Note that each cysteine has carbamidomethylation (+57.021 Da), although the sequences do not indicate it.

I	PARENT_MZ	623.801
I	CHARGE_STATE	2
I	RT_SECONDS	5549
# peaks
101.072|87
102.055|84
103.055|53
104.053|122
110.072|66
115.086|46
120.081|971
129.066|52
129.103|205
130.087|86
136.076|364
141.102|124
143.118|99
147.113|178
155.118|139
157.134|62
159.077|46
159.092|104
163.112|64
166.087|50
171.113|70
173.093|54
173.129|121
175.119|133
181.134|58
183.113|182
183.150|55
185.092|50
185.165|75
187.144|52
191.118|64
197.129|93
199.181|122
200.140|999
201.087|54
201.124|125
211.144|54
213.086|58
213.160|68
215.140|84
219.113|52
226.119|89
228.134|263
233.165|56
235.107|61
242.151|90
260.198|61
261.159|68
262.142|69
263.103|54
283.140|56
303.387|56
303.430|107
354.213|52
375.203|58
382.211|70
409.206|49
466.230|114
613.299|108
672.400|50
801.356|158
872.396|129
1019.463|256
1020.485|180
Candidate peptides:
- NIFAGMFGFDK 0.99
Modified residues: none; Chemical formula: C59H83N13O15S; Calculated mass: 1245.5852 Da; Backbone bonds with an ion: 8 of 10
Assigned peaks: int. AG-CO 101.07, imm. M 104.05, imm. F 120.08, int. AG 129.07, y_1-H2O 129.10, y_1-NH3 130.09, y_1 147.11, int. FA-CO 191.12, a_2 200.14, int. FA 219.11, b_2 228.13, int. IF-CO 233.17, int. FD-CO 235.11, int. IF 261.16, y_2 262.14, int. FD 263.10, b_3 375.20, y_3 409.21, y_4 466.23, y_5 613.30, y_7 801.36, y_8 872.40, y_9 1019.46

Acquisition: Cleavage enzyme: trypsin. For these spectra the fragmentation method was HCD.